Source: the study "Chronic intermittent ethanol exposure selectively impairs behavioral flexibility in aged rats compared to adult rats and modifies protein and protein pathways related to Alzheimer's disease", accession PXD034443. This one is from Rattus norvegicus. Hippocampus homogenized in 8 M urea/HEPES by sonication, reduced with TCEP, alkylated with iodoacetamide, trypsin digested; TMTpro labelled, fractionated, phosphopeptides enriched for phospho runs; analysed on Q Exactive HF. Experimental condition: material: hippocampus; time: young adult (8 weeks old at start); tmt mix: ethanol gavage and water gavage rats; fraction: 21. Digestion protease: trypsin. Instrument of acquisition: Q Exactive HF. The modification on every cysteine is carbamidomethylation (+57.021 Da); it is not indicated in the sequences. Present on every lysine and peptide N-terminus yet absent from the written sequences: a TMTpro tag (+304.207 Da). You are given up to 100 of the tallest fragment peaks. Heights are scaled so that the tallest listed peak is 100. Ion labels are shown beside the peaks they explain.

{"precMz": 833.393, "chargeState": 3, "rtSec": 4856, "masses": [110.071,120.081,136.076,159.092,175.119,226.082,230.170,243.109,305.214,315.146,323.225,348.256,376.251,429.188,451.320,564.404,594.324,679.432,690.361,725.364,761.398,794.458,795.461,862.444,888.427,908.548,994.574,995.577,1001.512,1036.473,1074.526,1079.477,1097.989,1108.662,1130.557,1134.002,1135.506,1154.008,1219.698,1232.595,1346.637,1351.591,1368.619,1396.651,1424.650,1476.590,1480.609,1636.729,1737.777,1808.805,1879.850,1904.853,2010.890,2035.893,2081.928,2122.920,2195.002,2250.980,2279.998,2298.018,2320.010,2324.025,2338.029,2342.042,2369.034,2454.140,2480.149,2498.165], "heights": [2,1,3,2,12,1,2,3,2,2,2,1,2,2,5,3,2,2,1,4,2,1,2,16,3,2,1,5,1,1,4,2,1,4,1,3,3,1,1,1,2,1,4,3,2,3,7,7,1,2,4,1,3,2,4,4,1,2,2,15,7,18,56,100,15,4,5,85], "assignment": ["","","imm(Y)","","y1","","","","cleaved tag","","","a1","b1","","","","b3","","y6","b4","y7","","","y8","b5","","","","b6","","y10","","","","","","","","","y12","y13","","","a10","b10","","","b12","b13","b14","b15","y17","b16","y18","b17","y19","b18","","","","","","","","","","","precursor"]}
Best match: ASMMYLENGTPDTAAMALER, carrying a sodium ion in place of a proton (+21.982 Da) at an undetermined site - 90%
Observed mass: 2497.157 Da